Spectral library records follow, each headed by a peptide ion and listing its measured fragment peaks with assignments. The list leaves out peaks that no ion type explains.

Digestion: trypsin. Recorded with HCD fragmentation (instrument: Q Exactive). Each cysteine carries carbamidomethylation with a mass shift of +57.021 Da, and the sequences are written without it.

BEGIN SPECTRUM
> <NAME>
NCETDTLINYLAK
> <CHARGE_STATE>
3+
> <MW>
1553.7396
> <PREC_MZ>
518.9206
102.055; 10 "immonium E"
129.103; 23 "y1-H2O"
130.087; 23 "y1-NH3"
136.076; 47 "immonium Y"
147.113; 36 "y1"
187.144; 10 "internal TL-CO"
197.128; 9 "internal TL-H2O"
199.181; 19 "internal LI-CO"
201.124; 11 "y2-NH3"
215.139; 10 "internal TL"
218.151; 47 "y2"
227.175; 10 "internal LI"
228.134; 38 "internal IN"
250.120; 17 "internal NY-CO"
275.082; 46 "b2"
278.113; 33 "internal NY"
290.080; 11 "internal CE"
331.235; 32 "y3"
391.197; 70 "internal INY"
404.124; 28 "b3"
462.235; 12 "internal NYLA"
494.300; 39 "y4"
504.280; 11 "internal LINY"
505.172; 17 "b4"
506.159; 11 "internal CETD"
591.313; 14 "y5-NH3"
608.343; 100 "y5"
620.193; 25 "b5"
703.239; 33 "b6-H2O"
721.248; 26 "b6"
721.422; 99 "y6"
816.315; 10 "b7-H2O"
834.337; 8 "b7"
834.505; 18 "y7"
END SPECTRUM
Confidence in the match: 99%

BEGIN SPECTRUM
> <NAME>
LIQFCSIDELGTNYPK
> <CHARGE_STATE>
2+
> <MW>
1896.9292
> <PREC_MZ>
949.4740
101.072; 69 "immonium Q"
120.081; 8 "immonium F"
129.103; 9 "y1-H2O"
133.043; 15 "immonium C(cam)"
136.076; 9 "immonium Y"
147.113; 12 "y1"
199.181; 96 "a2"
226.156; 12 "y2-H2O"
227.176; 53 "b2"
242.150; 27 "internal IQ"
244.166; 82 "y2"
248.140; 29 "internal QF-CO"
276.135; 24 "internal QF"
308.106; 8 "internal FC"
355.234; 100 "b3"
389.221; 10 "y3-H2O"
407.230; 26 "y3"
436.165; 18 "internal QFC"
502.304; 17 "b4"
504.247; 7 "y4-NH3"
521.273; 20 "y4"
622.321; 17 "y5"
662.327; 9 "b5"
679.341; 70 "y6"
749.365; 6 "b6"
792.426; 37 "y7"
827.384; 56 "y14-H2O 2+"
921.470; 32 "y8"
1018.493; 7 "y9-H2O"
1036.496; 93 "y9"
1149.581; 35 "y10"
1236.613; 81 "y11"
1378.643; 7 "y12-H2O"
1379.625; 11 "y12-NH3"
1396.645; 79 "y12"
1525.691; 6 "y13-H2O"
1526.674; 7 "y13-NH3"
1543.713; 82 "y13"
1654.742; 17 "y14-NH3"
1671.769; 15 "y14"
END SPECTRUM
Confidence in the match: 99%

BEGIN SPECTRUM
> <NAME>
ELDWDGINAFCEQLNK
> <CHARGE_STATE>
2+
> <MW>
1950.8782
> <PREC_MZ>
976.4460
120.081; 15 "immonium F"
129.102; 19 "y1-H2O"
147.113; 23 "y1"
159.092; 55 "immonium W"
215.140; 49 "a2"
225.124; 21 "b2-H2O"
243.133; 31 "b2"
261.157; 31 "y2"
340.151; 38 "b3-H2O"
358.161; 26 "b3"
374.241; 18 "y3"
417.140; 23 "internal DWD"
484.291; 22 "y4-H2O"
502.299; 19 "y4"
526.233; 18 "b4-H2O"
631.346; 16 "y5"
698.274; 16 "b6-H2O"
791.371; 42 "y6"
938.443; 44 "y7"
1009.478; 42 "y8"
1123.523; 100 "y9"
1236.605; 19 "y10"
1293.628; 97 "y11"
1408.657; 47 "y12"
END SPECTRUM
Confidence in the match: 99%

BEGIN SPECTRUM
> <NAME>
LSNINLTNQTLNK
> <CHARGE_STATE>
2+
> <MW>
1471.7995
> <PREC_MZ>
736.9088
101.072; 6 "immonium Q"
129.103; 20 "y1-H2O"
130.087; 13 "y1-NH3"
147.113; 24 "y1"
173.129; 12 "a2"
183.113; 10 "b2-H2O"
200.140; 37 "internal NI-CO"
201.124; 22 "b2"
202.083; 17 "internal SN"
228.135; 22 "internal NI"
244.130; 8 "y2-NH3"
261.156; 27 "y2"
297.157; 25 "b3-H2O"
315.167; 58 "b3"
374.244; 8 "y3"
400.255; 25 "a4"
428.250; 11 "b4"
475.289; 20 "y4"
525.268; 11 "b5-NH3"
542.291; 9 "b5"
700.362; 4 "y6-NH3"
717.393; 28 "y6"
818.438; 69 "y7"
931.522; 39 "y8"
1028.538; 17 "y9-NH3"
1045.565; 100 "y9"
1158.653; 18 "y10"
1272.685; 9 "y11"
END SPECTRUM
Confidence in the match: 99%

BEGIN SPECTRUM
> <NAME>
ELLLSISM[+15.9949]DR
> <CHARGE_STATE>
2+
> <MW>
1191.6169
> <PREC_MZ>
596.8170
175.119; 82 "y1"
215.139; 89 "a2"
243.134; 100 "b2"
356.219; 30 "b3"
524.215; 28 "y4"
532.299; 19 "y9 2+"
637.299; 25 "y5"
660.332; 57 "y6-CH4SO"
724.330; 97 "y6"
773.418; 31 "y7-CH4SO"
819.399; 47 "y7-H2O"
837.418; 54 "y7"
886.498; 21 "y8-CH4SO"
950.509; 27 "y8"
END SPECTRUM
Confidence in the match: 99%